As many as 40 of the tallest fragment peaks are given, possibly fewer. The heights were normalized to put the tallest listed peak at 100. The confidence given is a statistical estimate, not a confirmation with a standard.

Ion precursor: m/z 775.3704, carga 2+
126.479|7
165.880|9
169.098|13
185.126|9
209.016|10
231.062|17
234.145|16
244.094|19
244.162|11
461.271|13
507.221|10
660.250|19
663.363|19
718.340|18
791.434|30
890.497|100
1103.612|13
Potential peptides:
- DDSENVVQTTNLSK	99%
PTMs: none; Formula: C62H104N18O28; Monoisotopic mass: 1548.7267 Da; Error: -0.3 ppm; Matched intensity: 74%; Protein: Nibrin (LOC113492170, A0A7E5VAK5); Species: Trichoplusia ni; Order taken from the database: S3-E4, N5-V6, N11-L12, S13-K14
Annotation: 234.15 y2, 461.27 y4, 663.36 y6, 791.43 y7, 890.50 y8, 1103.61 y10, 231.06 b2, 660.25 b6, 244.09 internal EN

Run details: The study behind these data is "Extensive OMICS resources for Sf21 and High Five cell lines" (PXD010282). The study's record names Spodoptera frugiperda and Trichoplusia ni. Sample details: strain: High Five; material: cells; extract: tryptic peptides, high pH reversed-phase prefractionated; method: MaxQuant Andromeda peak list, HCD FTMS. Cleavage enzyme: trypsin. These are deconvoluted peaks, so an ion of higher charge, the precursor included, can appear at its 1+ m/z.